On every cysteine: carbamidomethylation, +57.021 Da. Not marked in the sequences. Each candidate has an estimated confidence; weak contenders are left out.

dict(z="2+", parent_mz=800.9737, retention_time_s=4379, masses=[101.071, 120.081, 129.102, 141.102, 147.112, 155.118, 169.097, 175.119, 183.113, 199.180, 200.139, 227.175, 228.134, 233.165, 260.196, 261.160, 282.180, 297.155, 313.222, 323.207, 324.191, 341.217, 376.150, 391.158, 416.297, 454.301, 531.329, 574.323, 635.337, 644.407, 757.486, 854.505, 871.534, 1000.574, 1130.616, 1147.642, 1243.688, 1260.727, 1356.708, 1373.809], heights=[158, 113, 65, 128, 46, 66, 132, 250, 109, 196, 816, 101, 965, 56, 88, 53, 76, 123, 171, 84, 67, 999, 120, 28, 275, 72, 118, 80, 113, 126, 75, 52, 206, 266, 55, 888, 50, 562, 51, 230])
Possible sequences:
1) NLLIFENLIDLKR (prob. 0.99)
Modified residues: none | Molecular formula: C74H125N19O20 | Measured neutral mass: 1599.933 Da | Residues whose order the peaks leave open: N1-L2, L11-K12
Assigned peaks: {"175.119": "y1", "416.297": "y3", "531.329": "y4", "644.407": "y5", "757.486": "y6", "871.534": "y7", "1000.574": "y8", "1147.642": "y9", "574.323": "y9²⁺", "1260.727": "y10", "1373.809": "y11", "228.134": "b2", "341.217": "b3", "454.301": "b4", "854.505": "y7-NH3", "1130.616": "y9-NH3", "323.207": "b3-H2O", "324.191": "b3-NH3", "200.139": "a2", "313.222": "a3", "199.180": "internal LL-CO", "227.175": "internal LL", "233.165": "internal IF-CO", "261.160": "internal IF", "391.158": "internal FEN", "120.081": "Imm-F"}

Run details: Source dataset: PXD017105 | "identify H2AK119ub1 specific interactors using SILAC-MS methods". Organism of origin: Homo sapiens. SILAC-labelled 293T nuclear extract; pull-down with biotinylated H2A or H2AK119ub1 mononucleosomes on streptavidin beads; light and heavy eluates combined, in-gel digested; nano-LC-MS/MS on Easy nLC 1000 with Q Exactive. The sample: strain: HEK293T; material: nuclear extract pull-down; extract: mononucleosome pull-down, in-gel digest; bait: H2AK119ub1 mononucleosome and unmodified H2A mononucleosome mixed. The peptides come from proteins digested with trypsin. Spectra were recorded on Q Exactive using HCD fragmentation.